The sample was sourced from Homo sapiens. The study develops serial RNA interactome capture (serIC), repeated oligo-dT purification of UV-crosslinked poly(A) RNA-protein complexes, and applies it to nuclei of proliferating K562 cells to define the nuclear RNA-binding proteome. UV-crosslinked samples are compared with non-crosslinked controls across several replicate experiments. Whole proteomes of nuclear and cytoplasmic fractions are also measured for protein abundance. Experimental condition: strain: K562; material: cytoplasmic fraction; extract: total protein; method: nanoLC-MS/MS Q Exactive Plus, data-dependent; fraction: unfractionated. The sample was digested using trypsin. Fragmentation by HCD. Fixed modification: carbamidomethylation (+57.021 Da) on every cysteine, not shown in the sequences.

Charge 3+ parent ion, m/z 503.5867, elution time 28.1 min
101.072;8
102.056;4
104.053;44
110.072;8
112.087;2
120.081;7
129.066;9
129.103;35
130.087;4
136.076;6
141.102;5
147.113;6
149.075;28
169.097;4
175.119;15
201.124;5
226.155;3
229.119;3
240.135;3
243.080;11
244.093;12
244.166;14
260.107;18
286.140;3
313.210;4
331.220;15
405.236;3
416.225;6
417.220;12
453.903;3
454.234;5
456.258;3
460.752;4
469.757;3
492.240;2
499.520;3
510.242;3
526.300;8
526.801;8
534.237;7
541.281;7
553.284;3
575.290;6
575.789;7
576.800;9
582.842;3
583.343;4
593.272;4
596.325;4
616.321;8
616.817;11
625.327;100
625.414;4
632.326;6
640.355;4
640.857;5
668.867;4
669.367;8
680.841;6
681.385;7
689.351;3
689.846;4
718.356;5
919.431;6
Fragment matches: 175.119 y1+ +R | 331.220 y2+ +R | 541.281 y8++ | 576.800 y9++ +A | 625.327 y10++ +P | 417.220 y10+++ | 689.351 y11++ +Q | 260.107 b2+ +MQ | 313.210 y2-H2O+ | 616.321 y10-H2O++ | 616.817 y10-NH3++ | 680.841 y11-NH3++ | 243.080 b2-NH3+ | 141.102 int PA-CO | 169.097 int PA | 593.272 int KWYD | 101.072 immonium Q | 104.053 immonium M | 112.087 immonium R-NH3 | 136.076 immonium Y | 689.846 y11++ 13C
Top hit: MQPASAKWYDRR
Confidence: 0.99
PTMs: none
Monoisotopic mass: 1507.7354 Da
Share of listed intensity explained: 52%
Backbone bonds with an ion: 6 of 11
Protein match: Prostaglandin E synthase 3 (PTGES3, Q15185)
Taxon: Homo sapiens
Order not shown by the fragments: S5-D10